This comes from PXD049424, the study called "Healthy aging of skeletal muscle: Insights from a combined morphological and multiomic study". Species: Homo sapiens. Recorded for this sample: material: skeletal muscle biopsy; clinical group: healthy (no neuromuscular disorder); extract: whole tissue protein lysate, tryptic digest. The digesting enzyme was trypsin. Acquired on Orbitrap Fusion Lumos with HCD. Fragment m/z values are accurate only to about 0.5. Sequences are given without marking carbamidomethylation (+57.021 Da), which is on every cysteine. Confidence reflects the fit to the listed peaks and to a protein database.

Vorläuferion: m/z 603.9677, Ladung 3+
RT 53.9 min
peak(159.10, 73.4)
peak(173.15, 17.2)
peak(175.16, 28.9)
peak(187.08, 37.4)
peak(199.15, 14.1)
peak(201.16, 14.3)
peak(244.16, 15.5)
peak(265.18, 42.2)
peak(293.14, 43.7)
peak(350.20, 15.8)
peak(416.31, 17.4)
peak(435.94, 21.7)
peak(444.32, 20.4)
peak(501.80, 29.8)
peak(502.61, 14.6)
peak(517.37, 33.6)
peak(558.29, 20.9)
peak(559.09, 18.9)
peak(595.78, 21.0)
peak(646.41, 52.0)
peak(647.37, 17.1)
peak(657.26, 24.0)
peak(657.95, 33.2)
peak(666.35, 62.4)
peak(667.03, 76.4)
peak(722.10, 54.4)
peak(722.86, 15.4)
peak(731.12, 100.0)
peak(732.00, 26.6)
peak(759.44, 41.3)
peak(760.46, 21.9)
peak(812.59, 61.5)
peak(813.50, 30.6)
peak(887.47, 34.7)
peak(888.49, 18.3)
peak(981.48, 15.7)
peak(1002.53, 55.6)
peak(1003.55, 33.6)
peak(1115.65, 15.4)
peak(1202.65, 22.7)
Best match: N[Deamidated]AYEESLDQLETLKR
Match probability: 90%
Formula: C77H124N20O30
Precursor mass error: +1.1 ppm
Intensity explained: 62%
Annotated peaks: 159.10 [a2], 175.16 [y1], 187.08 [b2], 350.20 [b3], 416.31 [y3], 444.32 [y7++], 501.80 [y8++], 517.37 [y4], 558.29 [y9++], 646.41 [y5], 657.26 [y11-H2O++], 666.35 [y11++], 731.12 [y12++], 759.44 [y6], 760.46 [y6 isotope], 812.59 [y13++], 887.47 [y7], 888.49 [y7 isotope], 1002.53 [y8], 1003.55 [y8 isotope], 1115.65 [y9], 1202.65 [y10]